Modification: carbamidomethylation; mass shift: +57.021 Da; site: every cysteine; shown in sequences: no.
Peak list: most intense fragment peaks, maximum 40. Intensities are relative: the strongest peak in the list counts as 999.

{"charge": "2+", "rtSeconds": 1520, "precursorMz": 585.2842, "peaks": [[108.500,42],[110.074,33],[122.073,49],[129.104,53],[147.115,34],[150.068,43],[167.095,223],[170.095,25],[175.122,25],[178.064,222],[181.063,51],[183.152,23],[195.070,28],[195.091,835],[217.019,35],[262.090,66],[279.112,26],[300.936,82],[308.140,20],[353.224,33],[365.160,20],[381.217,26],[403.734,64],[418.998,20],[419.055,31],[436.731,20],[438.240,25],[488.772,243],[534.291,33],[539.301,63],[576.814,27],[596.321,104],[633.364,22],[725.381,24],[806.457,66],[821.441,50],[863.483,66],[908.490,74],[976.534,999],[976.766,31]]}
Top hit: NM[Oxidation]SSTVSNSVK
Probability: 90%
Formula: C45H80N14O20S
Calculated mass: 1168.5394 Da
Intensity explained: 8%
Bond coverage: 5 of 10
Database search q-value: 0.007
Residues whose order the peaks leave open: N1-M2, S4-T5, S7-V10
Annotated peaks: 129.104 (y1-18); 147.115 (y1); 262.090 (b2); 534.291 (y5); 633.364 (y6); 821.441 (y8); 908.490 (y9)

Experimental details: Proteolysis was carried out with trypsin. The spectra come from Q Exactive HF-X, and fragmentation was by HCD.